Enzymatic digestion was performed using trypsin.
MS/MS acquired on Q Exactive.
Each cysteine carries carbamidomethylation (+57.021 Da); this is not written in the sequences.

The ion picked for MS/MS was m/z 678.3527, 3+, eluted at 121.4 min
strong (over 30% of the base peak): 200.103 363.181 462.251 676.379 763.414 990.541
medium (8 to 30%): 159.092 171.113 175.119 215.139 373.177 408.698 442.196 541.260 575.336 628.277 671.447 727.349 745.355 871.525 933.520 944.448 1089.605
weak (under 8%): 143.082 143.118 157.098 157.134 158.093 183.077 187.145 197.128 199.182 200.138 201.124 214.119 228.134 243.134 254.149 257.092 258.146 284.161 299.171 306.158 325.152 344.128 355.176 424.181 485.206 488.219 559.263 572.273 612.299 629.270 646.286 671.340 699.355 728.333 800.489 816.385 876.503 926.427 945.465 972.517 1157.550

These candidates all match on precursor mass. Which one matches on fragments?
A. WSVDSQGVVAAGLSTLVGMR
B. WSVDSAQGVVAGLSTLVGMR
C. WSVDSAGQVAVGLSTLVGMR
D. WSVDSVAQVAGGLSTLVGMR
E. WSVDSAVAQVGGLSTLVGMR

Final answer: E, WSVDSAVAQVGGLSTLVGMR.

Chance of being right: 99%
Explained peaks: 990.54: y10+, 763.41: y7+, 363.18: y3+, 462.25: y4+, 676.38: y6+, 200.10: int(AQ), 1089.61: y11+, 159.09: Imm-W, 933.52: y9+, 175.12: y1+, 575.34: y5+, 745.36: b7+, 727.35: b7-H2O+, 944.45: b9+, 628.28: b6-H2O+, 171.11: int(AV), 215.14: int(TL), 143.12: int(AV-CO), 646.29: b6+, 306.16: y2+, 972.52: y10-H2O+, 926.43: b9-H2O+, 355.18: b3-H2O+, 157.10: int(VG), 299.17: int(VAQ), 228.13: int(QV), 258.15: int(SAV), 816.39: b8+, 876.50: y8+, 214.12: int(VGG), 158.09: y1-NH3+, 1157.55: b12+, 187.15: int(TL-CO), 488.22: b4+, 200.14: int(QV-CO), 201.12: int(LS), 197.13: int(TL-H2O)